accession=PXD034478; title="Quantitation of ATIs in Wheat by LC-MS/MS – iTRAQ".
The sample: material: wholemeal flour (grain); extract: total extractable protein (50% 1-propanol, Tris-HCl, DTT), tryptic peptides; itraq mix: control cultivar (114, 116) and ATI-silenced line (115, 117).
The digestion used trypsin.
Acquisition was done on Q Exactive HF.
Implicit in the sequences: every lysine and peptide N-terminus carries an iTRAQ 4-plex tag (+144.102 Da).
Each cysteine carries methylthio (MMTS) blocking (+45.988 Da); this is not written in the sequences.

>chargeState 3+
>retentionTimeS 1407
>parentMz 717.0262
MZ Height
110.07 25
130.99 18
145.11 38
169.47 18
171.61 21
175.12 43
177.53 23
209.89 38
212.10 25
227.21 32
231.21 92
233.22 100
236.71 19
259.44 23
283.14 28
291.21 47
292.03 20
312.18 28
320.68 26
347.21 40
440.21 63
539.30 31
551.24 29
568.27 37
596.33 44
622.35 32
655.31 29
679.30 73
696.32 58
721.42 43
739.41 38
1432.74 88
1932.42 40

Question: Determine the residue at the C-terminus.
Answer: Lysine, symbol K.

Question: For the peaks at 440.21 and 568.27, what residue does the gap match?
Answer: With a residue mass of 128.06, glutamine (Q) matches the gap of 128.06.

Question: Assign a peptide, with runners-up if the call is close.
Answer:
- TVGHTVTSPNDTVQQCK: 99%

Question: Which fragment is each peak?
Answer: y4-NH3+ at 679.30; y2+ at 440.21; y4+ at 696.32; y1+ at 291.21; b6-H2O+ at 721.42; b6+ at 739.41; tag ion at 145.11; y3+ at 568.27; b5-H2O+ at 622.35; b4+ at 539.30; y10++ at 655.31; y3-NH3+ at 551.24; b5++ at 320.68; internal PN at 212.10; imm(H) at 110.07

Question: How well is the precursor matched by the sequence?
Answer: By calculation the m/z is 717.0255, which means an error of +1.0 ppm.